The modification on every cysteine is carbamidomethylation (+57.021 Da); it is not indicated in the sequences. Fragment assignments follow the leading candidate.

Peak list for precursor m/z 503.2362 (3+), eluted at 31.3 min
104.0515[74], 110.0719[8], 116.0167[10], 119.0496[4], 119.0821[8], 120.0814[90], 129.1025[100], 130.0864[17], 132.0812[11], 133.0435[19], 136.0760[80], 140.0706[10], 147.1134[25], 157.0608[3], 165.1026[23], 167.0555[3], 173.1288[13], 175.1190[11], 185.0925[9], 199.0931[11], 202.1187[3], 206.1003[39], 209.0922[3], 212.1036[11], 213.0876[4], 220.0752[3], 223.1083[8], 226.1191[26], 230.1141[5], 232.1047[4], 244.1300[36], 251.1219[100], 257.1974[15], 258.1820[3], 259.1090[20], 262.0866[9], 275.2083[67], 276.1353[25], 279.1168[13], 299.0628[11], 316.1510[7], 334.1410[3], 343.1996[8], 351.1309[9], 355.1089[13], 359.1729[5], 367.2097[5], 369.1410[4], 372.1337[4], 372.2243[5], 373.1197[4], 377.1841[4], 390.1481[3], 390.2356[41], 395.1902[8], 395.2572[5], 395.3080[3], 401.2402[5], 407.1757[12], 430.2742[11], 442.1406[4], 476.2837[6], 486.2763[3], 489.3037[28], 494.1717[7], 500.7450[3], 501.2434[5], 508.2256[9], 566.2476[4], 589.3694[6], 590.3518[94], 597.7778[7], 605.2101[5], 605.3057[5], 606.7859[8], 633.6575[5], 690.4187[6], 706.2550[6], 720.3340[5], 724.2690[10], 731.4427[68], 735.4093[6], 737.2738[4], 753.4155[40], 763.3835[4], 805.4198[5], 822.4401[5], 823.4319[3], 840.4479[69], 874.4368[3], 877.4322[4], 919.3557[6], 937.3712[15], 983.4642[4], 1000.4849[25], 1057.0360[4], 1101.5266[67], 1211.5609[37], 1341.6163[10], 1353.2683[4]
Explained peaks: 104.0515 imm(M), 120.0814 imm(F), 129.1025 y1-H2O, 130.0864 y1-NH3, 133.0435 imm(C(cam)), 136.0760 imm(Y), 147.1134 y1, 202.1187 internal QT-CO, 212.1036 internal QT-H2O, 230.1141 internal QT, 244.1300 internal DK, 251.1219 a2, 257.1974 y2-H2O, 258.1820 y2-NH3, 262.0866 internal TC, 275.2083 y2, 276.1353 internal FQ, 279.1168 b2, 316.1510 internal TVD, 343.1996 internal VDK, 359.1729 internal FQT-H2O, 372.2243 y3-H2O, 377.1841 internal FQT, 390.1481 b3-NH3, 390.2356 y3, 407.1757 b3, 489.3037 y4, 500.7450 y8^2, 508.2256 b4, 590.3518 y5, 606.7859 y10-NH3^2, 735.4093 y6-H2O, 737.2738 b6-H2O, 753.4155 y6, 822.4401 y7-H2O, 840.4479 y7, 1000.4849 y8, 1101.5266 y9
Top hit: MFQTCSYTVDKK
Conf.: 0.99
Other possibilities: nothing close
Molecular formula: C65H102N16O21S2 | Monoisotopic mass: 1506.6847 Da | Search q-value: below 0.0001 | Source protein: Serine hydroxymethyltransferase (glyA, A0A0B7GS79) | Residues: 194-205 | Observed mass: 1506.687 Da

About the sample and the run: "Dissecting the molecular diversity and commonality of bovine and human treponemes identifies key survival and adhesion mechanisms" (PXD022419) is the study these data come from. Sample conditions: organism: Treponema phagedenis; material: cell pellet. The digesting enzyme was trypsin. The instrument in this experiment was Q Exactive.